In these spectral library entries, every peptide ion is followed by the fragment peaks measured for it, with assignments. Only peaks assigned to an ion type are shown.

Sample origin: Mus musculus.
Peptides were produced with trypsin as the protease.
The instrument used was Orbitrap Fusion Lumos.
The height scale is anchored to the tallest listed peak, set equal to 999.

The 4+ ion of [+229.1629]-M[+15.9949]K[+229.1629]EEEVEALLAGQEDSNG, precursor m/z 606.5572
101.07:19 [imm. Q]
102.05:23 [imm. E]
157.13:16 [AL-28 internal]
173.06:30 [y2-17]
185.13:19 [AL internal]
186.09:56 [GQ internal]
190.08:28 [y2]
203.07:22 [DS internal]
230.17:13 [intact tag]
257.12:30 [AGQ internal]
258.11:21 [QE internal]
260.09:40 [y3-17]
315.13:29 [GQE internal]
355.12:16 [QED-18 internal]
373.14:17 [QED internal]
386.17:22 [AGQE internal]
430.16:21 [GQED internal]
432.26:27 [b3^2]
496.78:41 [b4^2]
561.30:236 [b5^2]
601.83:14 [b6-18^2]
610.83:195 [b6^2]
666.35:16 [b7-18^2]
675.35:616 [b7^2]
701.87:20 [b8-18^2]
710.87:999 [b8^2]
758.41:15 [b9-18^2]
767.42:441 [b9^2]
823.96:58 [b10^2]
859.48:20 [b11^2]
Assignment confidence: 99%

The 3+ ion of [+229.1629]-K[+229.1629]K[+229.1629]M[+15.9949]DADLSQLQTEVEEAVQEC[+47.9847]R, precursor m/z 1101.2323
158.09:67 [y1-17]
175.12:999 [y1]
230.17:510 [intact tag]
259.09:48 [EE internal]
326.11:421 [y2]
437.15:474 [y3-18]
565.20:370 [y4-18]
566.19:492 [y4-17]
583.22:134 [y4]
587.43:92 [b1]
603.88:107 [b4^2]
682.28:150 [y5]
696.91:123 [b6^2]
753.32:102 [y6]
787.96:46 [b8-18^2]
796.97:46 [b8^2]
851.99:52 [b9-18^2]
861.00:108 [b9^2]
917.54:125 [b10^2]
981.57:83 [b11^2]
982.07:130 [b11^2 13C]
1087.61:45 [b13-18^2]
1096.62:61 [b13^2]
1097.12:110 [b13^2 13C]
1328.82:53 [b6-64]
Assignment confidence: 90%

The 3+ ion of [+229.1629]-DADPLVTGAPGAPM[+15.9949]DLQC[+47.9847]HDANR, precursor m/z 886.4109
155.08:109 [PG internal]
159.08:39 [TG internal]
175.12:158 [y1]
226.12:119 [GAP internal]
230.17:61 [intact tag]
245.10:46 [PM[+15.9949] internal]
272.14:54 [y2-17]
289.16:302 [y2]
345.20:78 [b1]
360.12:99 [PM[+15.9949]D internal]
360.20:330 [y3]
388.24:29 [a2]
416.23:73 [b2]
458.20:49 [y4-17]
470.21:41 [PGAPM[+15.9949] internal]
473.21:37 [PM[+15.9949]DL internal]
475.23:546 [y4]
513.25:41 [b3-18]
531.26:999 [b3]
585.23:44 [PGAPM[+15.9949]D internal]
595.26:45 [y5-17]
601.27:67 [PM[+15.9949]DLQ internal]
612.28:526 [y5]
628.31:295 [b4]
650.27:120 [y11-64^2]
673.76:31 [y11-17^2]
682.27:152 [y11^2]
713.40:142 [a5]
723.39:34 [b5-18]
741.40:838 [b5]
762.83:41 [y14-64^2]
763.28:116 [y6]
763.33:46 [y14-64^2 13C]
794.83:39 [y14^2]
795.33:50 [y14^2 13C]
812.47:68 [a6]
840.47:288 [b6]
873.33:34 [y7-18]
874.31:37 [y7-17]
923.50:39 [b7-18]
941.51:91 [b7]
980.52:49 [b8-18]
998.54:186 [b8]
1004.42:43 [y8]
1041.58:98 [a9]
1069.57:278 [b9]
1119.45:45 [y9]
1294.68:30 [b12]
1299.54:58 [y11-64]
1363.54:34 [y11]
Assignment confidence: 90%

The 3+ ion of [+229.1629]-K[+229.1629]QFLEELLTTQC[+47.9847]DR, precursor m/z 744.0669
158.09:40 [y1-17]
175.12:822 [y1]
230.11:21 [TQ internal]
230.17:43 [intact tag]
272.14:36 [y2-18]
273.12:39 [y2-17]
290.15:999 [y2]
358.25:44 [b2^2]
423.13:19 [y3-18]
431.78:100 [b3^2]
441.14:182 [y3]
488.32:91 [b4^2]
551.19:39 [y4-18]
552.17:65 [y4-17]
552.84:230 [b5^2]
587.43:48 [b1]
617.37:867 [b6^2]
673.91:645 [b7^2]
715.49:30 [b2]
730.45:276 [b8^2]
730.95:355 [b8^2 13C]
771.97:155 [b9-18^2]
772.47:236 [b9-18^2 13C]
780.97:77 [b9^2]
781.48:143 [b9^2 13C]
822.49:47 [b10-18^2]
822.99:63 [b10-18^2 13C]
831.50:32 [b10^2]
862.55:32 [b3]
886.52:21 [b11-18^2]
887.02:42 [b11-18^2 13C]
895.53:21 [b11^2]
975.64:28 [b4]
1104.68:42 [b5]
1233.72:66 [b6]
1346.81:52 [b7]
1459.89:25 [b8]
1460.89:31 [b8 13C]
Assignment confidence: 90%

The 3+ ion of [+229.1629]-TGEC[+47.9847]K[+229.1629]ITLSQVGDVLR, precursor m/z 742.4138
175.12:199 [y1]
216.10:37 [SQ internal]
230.17:849 [intact tag]
271.18:38 [y2-17]
272.12:34 [VGD internal]
288.20:45 [y2]
303.22:51 [a1]
331.22:230 [b1]
387.27:342 [y3]
388.24:106 [b2]
443.35:116 [K[+229.1629]I-28 internal]
471.35:61 [K[+229.1629]I internal]
489.29:120 [a3]
499.27:122 [b3-18]
502.30:36 [y4]
504.27:72 [b5-18^2]
509.26:73 [C[+47.9847]K[+229.1629] internal]
513.27:495 [b5^2]
517.28:651 [b3]
559.32:193 [y5]
569.81:28 [b6^2]
611.33:134 [b7-18^2]
620.34:37 [b7^2]
650.27:31 [b4-18]
658.39:132 [y6]
668.28:137 [b4]
769.42:40 [y7-17]
770.47:35 [y12-18^2]
770.98:63 [y12-18^2 13C]
779.48:498 [y12^2]
779.98:668 [y12^2 13C]
786.45:110 [y7]
873.48:477 [y8]
986.56:444 [y9]
1025.53:40 [b5]
1069.60:59 [y10-18]
1087.61:999 [y10]
1182.68:32 [y11-18]
1200.69:448 [y11]
Assignment confidence: 90%